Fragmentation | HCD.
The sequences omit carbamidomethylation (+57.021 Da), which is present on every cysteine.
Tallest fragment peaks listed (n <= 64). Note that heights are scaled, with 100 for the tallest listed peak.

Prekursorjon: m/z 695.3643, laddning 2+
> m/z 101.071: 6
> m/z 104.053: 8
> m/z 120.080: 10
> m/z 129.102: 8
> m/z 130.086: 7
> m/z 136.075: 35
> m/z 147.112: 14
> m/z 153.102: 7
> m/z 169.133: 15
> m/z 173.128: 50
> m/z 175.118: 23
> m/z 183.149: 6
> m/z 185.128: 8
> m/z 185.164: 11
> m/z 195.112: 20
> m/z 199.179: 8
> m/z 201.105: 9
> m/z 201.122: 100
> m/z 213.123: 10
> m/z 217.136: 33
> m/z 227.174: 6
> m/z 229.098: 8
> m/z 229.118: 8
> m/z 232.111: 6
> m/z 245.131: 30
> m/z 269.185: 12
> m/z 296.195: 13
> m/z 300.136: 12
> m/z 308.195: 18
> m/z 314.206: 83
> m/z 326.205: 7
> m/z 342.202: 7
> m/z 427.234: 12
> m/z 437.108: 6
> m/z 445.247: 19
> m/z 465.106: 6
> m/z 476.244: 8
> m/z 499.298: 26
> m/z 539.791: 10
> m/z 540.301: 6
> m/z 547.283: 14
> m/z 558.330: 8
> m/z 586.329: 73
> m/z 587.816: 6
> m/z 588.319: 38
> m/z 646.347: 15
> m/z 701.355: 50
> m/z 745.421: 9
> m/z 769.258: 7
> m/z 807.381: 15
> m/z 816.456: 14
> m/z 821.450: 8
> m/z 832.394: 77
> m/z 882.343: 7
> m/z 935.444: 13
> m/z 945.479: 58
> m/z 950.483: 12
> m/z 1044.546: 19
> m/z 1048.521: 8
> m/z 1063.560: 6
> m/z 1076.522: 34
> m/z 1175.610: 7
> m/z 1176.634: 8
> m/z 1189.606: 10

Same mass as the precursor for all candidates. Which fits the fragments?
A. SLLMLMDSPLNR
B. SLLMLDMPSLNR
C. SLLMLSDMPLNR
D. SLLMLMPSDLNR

Option A, SLLMLMDSPLNR. In terms of matched b and y ions, the counts are 12 for A, 10 for B, 10 for C and 10 for D.

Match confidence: 99%
Fragment ions:
mz,ion
175.118,y_1
499.298,y_4
586.329,y_5
701.355,y_6
832.394,y_7
945.479,y_8
1076.522,y_9
1189.606,y_10
201.122,b_2
314.206,b_3
445.247,b_4
558.330,b_5
296.195,b_3-H2O
427.234,b_4-H2O
173.128,a_2
199.179,int(LL-CO)
217.136,int(LM-CO)
227.174,int(LL)
245.131,int(LM)
104.053,imm. M